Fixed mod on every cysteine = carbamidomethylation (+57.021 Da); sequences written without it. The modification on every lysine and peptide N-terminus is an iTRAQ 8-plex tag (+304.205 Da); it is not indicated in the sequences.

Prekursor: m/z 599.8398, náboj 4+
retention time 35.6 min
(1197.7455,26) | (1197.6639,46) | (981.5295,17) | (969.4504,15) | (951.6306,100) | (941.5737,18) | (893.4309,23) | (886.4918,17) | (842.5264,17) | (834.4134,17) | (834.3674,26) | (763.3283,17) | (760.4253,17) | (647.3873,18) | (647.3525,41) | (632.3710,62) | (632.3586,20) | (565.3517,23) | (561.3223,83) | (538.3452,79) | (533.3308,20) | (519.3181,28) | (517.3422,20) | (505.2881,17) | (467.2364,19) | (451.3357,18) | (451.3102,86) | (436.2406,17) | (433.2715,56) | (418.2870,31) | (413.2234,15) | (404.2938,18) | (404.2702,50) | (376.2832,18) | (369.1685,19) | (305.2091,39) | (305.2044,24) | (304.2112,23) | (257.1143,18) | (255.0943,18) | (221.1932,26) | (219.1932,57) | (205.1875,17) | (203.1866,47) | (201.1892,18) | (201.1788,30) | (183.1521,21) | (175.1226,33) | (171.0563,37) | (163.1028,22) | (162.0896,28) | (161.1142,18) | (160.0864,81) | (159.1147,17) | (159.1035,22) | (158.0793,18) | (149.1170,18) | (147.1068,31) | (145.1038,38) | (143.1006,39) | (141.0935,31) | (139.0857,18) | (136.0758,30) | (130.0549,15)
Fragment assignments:
451.31 → y1 +K
538.35 → y2 +S
433.27 → b1 +Q
561.32 → b2 +Q
632.37 → b3 +A
941.57 → b6 +PLV
1197.66 → b9-NH3
533.33 → a2
305.21 → tag ion
ID: QQAPLVSVSTVSEEVSK, 0.90
Mods: only the fixed ones; Elemental formula: C90[13C]14H178N26[15N]2O35; Calculated monoisotopic mass: 2395.3420 Da; Mass error: -5.0 ppm; Backbone bonds with an ion: 6 of 16; From protein: Brefeldin A-inhibited guanine nucleotide-exchange protein 1 (Arfgef1, G3X9K3); Residues: 1582-1598; Taxon: Mus musculus; Residues the ladder does not order: P4-V6, S7-V15

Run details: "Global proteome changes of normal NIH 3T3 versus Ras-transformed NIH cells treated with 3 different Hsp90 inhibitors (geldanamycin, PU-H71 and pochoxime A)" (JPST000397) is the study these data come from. Organism: Mus musculus. Recorded for this sample: material: cultured fibroblast cells; time: 24 h treatment; medium: DMEM with 10% fetal bovine serum; mixed in run: normal NIH-3T3 and Ras-transformed NIH-3T3 cells treated with vehicle (DMSO), geldanamycin, PU-H71 or pochoxime A. Proteins were subjected to digestion with trypsin. The instrument used was TripleTOF 5600.